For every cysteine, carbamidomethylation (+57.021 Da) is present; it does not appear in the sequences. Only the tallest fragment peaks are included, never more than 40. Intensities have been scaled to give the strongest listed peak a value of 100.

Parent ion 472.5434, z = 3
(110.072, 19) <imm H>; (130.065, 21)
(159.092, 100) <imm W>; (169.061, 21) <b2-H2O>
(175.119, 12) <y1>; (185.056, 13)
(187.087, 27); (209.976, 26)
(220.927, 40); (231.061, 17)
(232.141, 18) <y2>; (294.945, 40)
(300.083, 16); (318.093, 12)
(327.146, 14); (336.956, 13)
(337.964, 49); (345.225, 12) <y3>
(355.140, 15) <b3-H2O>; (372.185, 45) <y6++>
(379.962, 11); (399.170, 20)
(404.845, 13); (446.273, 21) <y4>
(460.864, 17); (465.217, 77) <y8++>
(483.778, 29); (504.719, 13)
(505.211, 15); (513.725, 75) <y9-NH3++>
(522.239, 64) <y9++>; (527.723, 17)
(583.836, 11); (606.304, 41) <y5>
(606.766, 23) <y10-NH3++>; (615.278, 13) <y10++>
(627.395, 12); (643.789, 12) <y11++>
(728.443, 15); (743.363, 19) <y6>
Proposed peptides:
- EGWNGEHCTIGR (prob. 99%)
Modifications: only the fixed ones
Precursor error: +2.5 ppm
Bonds covered: 10 of 11
Protein match: Teneurin-2 (TENM2, Q9NT68)
Residues: 789-800
Observed mass: 1414.608 Da

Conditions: The biological source of the sample is Homo sapiens. Sample conditions: strain: U2OS; material: cells; method: Q Exactive HF; fraction: F1. The protease used was trypsin. Fragmentation = HCD.